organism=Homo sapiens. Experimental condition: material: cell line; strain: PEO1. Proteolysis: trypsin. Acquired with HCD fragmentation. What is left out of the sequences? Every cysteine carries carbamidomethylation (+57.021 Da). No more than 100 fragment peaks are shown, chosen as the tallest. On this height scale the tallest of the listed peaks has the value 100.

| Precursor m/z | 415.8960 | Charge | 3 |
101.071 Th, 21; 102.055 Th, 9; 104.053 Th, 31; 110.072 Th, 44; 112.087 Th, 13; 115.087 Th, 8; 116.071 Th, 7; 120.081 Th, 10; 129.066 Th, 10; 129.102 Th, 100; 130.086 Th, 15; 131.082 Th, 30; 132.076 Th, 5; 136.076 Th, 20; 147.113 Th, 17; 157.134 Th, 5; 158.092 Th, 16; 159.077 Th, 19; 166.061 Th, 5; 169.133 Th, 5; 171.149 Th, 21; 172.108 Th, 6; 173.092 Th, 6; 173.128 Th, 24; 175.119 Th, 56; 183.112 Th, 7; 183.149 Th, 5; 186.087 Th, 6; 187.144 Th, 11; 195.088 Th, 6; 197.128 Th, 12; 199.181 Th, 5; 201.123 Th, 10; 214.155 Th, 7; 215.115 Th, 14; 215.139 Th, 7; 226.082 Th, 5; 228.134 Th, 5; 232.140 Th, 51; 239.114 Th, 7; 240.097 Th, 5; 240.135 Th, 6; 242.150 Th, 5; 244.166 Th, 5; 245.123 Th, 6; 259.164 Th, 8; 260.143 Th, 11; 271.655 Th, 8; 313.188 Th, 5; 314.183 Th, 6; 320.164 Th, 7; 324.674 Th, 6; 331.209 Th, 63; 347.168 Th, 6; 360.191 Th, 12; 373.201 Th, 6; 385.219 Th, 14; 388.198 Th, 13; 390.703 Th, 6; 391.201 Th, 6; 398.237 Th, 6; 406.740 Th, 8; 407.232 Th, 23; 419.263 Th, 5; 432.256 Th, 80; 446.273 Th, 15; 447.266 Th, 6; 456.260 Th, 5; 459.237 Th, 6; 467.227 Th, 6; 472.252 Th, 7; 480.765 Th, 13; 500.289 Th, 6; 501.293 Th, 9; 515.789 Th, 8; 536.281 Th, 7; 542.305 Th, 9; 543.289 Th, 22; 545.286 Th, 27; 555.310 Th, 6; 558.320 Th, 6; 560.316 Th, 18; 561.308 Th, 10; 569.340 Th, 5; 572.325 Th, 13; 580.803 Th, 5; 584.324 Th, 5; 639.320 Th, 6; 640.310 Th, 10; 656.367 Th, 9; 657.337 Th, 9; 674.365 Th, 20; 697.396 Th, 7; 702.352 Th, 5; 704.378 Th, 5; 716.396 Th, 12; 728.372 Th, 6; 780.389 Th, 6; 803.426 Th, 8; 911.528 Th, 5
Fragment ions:
mz,ion
175.119,y1
232.140,y2
331.209,y3
432.256,y4
560.316,y5
674.365,y6
373.201,y7++
260.143,b2
388.198,b3
572.325,b5
536.281,b10++
158.092,y1-NH3
215.115,y2-NH3
314.183,y3-NH3
542.305,y5-H2O
543.289,y5-NH3
271.655,y5-H2O++
657.337,y6-NH3
728.372,y7-NH3
313.188,int QLA
101.071,imm. Q
104.053,imm. M
112.087,imm. R-NH3
Top candidate: MKQLANQTVGR - 98%
Modifications: none | Calculated mass: 1244.6659 Da | Intensity explained: 38% | Bonds covered: 9 of 10 | Organism: Homo sapiens | Observed mass: 1244.666 Da